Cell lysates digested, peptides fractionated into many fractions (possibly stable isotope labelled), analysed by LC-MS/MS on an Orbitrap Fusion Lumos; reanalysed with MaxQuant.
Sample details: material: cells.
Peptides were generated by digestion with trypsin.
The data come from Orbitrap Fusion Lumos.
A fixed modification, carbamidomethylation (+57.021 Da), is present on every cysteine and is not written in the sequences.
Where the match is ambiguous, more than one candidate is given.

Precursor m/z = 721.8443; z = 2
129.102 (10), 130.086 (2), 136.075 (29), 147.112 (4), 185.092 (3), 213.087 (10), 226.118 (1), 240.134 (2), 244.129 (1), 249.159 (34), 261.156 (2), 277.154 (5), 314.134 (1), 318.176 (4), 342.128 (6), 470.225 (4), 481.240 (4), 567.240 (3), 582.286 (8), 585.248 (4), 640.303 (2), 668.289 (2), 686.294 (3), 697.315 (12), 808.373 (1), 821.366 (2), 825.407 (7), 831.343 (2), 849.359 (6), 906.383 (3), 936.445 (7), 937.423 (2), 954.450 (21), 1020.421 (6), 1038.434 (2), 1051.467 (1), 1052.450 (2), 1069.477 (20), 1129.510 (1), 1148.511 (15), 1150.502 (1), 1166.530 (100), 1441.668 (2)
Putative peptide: YLPDEKDTYGNK (0.99)
Calculated mass: 1441.6725 Da
Precursor error: +1.1 ppm
Matched intensity: 89%
Bonds covered: 10 of 11
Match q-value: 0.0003
Stretches of unproven order: Y1-L2
Identified fragments: 129.102 [y1-18], 130.086 [y1-17], 136.075 [imm. Y], 147.112 [y1], 185.092 [int(PD-28)], 213.087 [int(PD)], 244.129 [y2-17], 249.159 [a2], 261.156 [y2], 277.154 [b2], 318.176 [y3], 342.128 [int(PDE)], 470.225 [int(PDEK)], 481.240 [y4], 582.286 [y5], 585.248 [int(PDEKD)], 686.294 [int(PDEKDT)], 697.315 [y6], 825.407 [y7], 936.445 [y8-18], 937.423 [y8-17], 954.450 [y8], 1051.467 [y9-18], 1052.450 [y9-17], 1069.477 [y9], 1148.511 [y10-18], 1166.530 [y10]